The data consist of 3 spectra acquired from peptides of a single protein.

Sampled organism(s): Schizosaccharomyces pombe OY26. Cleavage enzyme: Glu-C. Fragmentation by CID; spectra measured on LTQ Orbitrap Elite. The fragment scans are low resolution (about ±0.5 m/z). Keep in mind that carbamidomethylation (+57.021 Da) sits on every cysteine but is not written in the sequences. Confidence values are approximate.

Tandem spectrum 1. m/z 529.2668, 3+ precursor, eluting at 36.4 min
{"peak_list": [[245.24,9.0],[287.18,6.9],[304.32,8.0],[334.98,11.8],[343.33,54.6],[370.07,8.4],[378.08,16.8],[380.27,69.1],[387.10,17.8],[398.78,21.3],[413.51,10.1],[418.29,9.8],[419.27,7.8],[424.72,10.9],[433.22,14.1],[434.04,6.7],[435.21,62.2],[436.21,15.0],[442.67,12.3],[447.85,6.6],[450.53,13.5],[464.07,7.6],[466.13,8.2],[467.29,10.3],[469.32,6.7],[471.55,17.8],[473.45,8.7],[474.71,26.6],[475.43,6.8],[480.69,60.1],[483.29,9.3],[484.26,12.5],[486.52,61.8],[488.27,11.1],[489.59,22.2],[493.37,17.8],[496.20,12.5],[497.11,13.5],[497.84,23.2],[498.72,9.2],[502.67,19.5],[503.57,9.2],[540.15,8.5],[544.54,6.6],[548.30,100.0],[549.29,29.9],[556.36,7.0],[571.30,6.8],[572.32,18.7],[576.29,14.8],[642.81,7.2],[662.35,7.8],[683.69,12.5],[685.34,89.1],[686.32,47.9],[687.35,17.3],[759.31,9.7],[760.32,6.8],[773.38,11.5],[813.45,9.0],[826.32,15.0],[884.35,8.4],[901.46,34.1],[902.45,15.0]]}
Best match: TTRNVNSQHLMRE 99%
Peaks accounted for:
y(4) 548.30
y(5) 685.34
y(3) 435.21
b(12)+++ 480.69
y(5)++ 343.33
b(8) 901.46
y(4) isotope 549.29
b(5) 572.32
y(3) isotope 436.21
b(8) isotope 902.45
b(10)++ 576.29
b(7) 773.38
y(6) 813.45

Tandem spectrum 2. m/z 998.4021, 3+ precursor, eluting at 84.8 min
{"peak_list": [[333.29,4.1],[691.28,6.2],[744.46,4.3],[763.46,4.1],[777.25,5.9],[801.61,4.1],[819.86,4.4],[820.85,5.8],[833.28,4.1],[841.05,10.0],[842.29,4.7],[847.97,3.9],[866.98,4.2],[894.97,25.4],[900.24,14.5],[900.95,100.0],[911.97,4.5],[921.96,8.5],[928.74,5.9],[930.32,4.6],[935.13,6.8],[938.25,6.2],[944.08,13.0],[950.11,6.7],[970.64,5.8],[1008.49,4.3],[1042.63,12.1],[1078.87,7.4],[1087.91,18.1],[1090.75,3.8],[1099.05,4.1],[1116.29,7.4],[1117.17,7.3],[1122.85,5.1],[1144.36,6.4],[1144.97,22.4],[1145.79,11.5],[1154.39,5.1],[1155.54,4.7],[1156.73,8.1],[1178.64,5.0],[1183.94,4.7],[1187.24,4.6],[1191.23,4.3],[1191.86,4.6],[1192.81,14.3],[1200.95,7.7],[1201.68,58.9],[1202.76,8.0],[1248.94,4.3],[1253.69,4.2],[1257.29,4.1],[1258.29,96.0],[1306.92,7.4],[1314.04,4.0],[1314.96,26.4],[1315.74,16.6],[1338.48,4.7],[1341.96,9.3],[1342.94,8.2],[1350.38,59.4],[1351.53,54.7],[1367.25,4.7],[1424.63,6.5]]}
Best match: GTCPKCGYDDARGDQCDGCGGLLNAFE 99%
Peaks accounted for:
b(25)++ 1350.38
b(24)++ 1314.96
b(15)++ 841.05
b(22)++ 1200.95
b(21)++ 1144.36
b(12)++ 691.28
b(14)++ 777.25
b(10) 1154.39
y(7) 763.46

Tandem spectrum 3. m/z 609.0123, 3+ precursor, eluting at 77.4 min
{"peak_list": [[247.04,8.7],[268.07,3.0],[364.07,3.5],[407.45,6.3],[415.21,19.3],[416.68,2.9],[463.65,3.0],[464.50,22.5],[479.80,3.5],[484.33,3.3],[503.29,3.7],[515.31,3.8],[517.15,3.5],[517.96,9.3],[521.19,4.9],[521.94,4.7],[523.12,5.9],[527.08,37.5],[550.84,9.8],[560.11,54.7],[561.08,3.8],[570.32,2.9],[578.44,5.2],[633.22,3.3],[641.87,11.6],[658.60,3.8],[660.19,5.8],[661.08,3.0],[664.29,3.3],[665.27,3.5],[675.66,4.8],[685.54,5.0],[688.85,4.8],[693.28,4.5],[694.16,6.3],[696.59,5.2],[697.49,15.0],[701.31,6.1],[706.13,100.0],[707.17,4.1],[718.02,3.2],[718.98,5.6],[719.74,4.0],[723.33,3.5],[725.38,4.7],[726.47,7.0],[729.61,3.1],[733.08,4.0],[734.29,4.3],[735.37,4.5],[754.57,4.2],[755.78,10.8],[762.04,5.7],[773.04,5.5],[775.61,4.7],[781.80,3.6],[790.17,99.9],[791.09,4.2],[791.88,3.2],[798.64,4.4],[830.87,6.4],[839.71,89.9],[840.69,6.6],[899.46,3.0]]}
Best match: TKHVFLSLDKLQPAVE 99%
Peaks accounted for:
b(12)++ 706.13
b(14)++ 790.17
b(15)++ 839.71
b(15)+++ 560.11
b(14)+++ 527.08
y(4) 415.21
b(11)++ 641.87
y(2) 247.04
b(6) 726.47
y(8) 899.46

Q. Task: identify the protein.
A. Probable methionine--tRNA ligase, cytoplasmic (rar1, Q9UUF2).

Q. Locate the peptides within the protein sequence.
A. TTRNVNSQHLMRE (196-208), GTCPKCGYDDARGDQCDGCGGLLNAFE (361-387), TKHVFLSLDKLQPAVE (405-420).

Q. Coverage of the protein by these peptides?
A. 7%, that is 56 of 782 residues.